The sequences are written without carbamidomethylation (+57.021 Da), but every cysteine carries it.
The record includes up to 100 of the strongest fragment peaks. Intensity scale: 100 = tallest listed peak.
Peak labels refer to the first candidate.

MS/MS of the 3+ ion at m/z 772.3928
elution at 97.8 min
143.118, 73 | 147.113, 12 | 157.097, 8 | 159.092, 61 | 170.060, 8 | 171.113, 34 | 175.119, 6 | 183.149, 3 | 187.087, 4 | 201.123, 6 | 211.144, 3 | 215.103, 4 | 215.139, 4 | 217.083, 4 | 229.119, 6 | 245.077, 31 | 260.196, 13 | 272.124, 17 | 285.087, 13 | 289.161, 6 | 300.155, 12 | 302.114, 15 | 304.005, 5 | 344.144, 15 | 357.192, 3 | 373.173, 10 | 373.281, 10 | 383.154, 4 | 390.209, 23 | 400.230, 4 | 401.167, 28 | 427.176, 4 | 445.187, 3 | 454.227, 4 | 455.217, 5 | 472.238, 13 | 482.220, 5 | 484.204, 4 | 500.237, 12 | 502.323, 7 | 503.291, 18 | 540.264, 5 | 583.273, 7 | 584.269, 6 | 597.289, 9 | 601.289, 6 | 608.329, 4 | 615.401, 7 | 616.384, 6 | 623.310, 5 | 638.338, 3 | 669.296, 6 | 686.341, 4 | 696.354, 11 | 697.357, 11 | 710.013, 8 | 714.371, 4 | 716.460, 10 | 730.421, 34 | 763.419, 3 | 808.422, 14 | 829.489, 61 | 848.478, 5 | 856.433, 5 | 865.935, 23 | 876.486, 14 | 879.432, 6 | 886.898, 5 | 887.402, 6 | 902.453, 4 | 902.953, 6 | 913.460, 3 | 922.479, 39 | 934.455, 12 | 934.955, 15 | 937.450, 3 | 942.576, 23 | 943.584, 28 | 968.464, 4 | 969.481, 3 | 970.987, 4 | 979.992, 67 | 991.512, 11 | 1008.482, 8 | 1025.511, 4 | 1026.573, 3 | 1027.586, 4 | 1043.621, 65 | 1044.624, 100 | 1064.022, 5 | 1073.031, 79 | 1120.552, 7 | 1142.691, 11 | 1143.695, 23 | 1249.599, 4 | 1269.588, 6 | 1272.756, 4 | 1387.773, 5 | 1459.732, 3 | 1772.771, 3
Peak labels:
ion	m/z
y1 +K	147.113
y2 +L	260.196
y3 +L	373.281
y4 +E	502.323
y5 +L	615.401
y6 +T	716.460
y7 +C	876.486
y8 +D	991.512
y9 +E	1120.552
y10 +E	1249.599
y12 +PL	1459.732
y13++ +R	808.422
y14++ +D	865.935
y15++ +L	922.479
y16++ +D	979.992
y17++ +W	1073.031
b2 +AV	171.113
b3 +W	357.192
b7	856.433
y16-H2O++	970.987
y17-H2O++	1064.022
a2	143.118
DLD internal	344.144
Imm-W	159.092
Candidate: AVWDLDRPLEEDCTLELLK [firm, 99%]
Mass error: +2.2 ppm; Intensity explained: 38%; Bond coverage: 16 of 18; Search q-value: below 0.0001; Source protein: Threonine--tRNA ligase 1, cytoplasmic (TARS1, Q3ZBV8); Protein positions: 125-143; Precursor neutral mass: 2314.157 Da
Apparently also in the isolation window: GVDEVTIVNILTNR, charge 2, m/z 771.93; its peaks: b2 157.097, y1 175.119, b3 272.124, y2 289.161, y3 390.209, b4 401.167, b5 500.237, y4 503.291, b7 714.371, y6 730.421, y7 829.489, y8 942.576, y9 1043.621, y10 1142.691

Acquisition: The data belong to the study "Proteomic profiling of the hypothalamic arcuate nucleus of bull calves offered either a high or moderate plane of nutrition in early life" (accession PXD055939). This sample is of Bos taurus origin. The sample: material: hypothalamic arcuate nucleus. The sample was digested using trypsin. How were the spectra acquired? On Q Exactive HF, using HCD.